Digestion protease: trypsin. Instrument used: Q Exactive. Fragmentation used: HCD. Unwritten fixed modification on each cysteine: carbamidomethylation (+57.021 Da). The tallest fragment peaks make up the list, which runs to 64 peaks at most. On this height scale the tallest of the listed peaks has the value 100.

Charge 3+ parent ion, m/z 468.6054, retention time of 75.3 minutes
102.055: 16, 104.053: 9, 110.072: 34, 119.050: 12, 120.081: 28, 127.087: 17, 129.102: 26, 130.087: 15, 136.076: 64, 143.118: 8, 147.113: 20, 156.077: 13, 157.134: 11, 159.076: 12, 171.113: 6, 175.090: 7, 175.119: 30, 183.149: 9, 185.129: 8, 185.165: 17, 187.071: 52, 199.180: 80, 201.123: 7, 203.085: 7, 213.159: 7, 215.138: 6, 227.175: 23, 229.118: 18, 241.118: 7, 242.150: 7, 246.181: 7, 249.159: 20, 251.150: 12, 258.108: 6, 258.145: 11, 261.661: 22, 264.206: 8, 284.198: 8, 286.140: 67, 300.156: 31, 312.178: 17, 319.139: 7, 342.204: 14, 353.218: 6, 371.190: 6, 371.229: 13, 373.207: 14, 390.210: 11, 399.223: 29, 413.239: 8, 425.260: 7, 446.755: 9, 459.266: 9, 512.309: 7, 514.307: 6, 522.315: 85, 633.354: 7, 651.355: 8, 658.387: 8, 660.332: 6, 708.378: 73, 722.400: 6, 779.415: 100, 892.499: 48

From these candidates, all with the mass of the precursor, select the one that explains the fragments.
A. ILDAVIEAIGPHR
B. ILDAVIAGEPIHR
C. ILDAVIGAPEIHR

Which one? B, ILDAVIAGEPIHR. b and y ion matches: 10 for A, 15 for B and 13 for C.

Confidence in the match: 99%
Annotated peaks: {"175.119": "y1+", "312.178": "y2+", "425.260": "y3+", "522.315": "y4+", "261.661": "y4++", "651.355": "y5+", "708.378": "y6+", "779.415": "y7+", "390.210": "y7++", "892.499": "y8+", "446.755": "y8++", "227.175": "b2+", "342.204": "b3+", "413.239": "b4+", "512.309": "b5+", "199.180": "a2+", "143.118": "internal-AV-CO", "157.134": "internal-IA-CO", "159.076": "internal-DA-CO", "171.113": "internal-AV", "185.129": "internal-IA", "185.165": "internal-VI-CO", "187.071": "internal-DA", "201.123": "internal-LD-CO", "213.159": "internal-VI", "229.118": "internal-LD", "242.150": "internal-IAG", "251.150": "internal-IH", "258.108": "internal-AGE", "284.198": "internal-AVI", "286.140": "internal-DAV", "300.156": "internal-LDA", "371.190": "internal-IAGE", "399.223": "internal-LDAV", "102.055": "immonium E", "110.072": "immonium H"}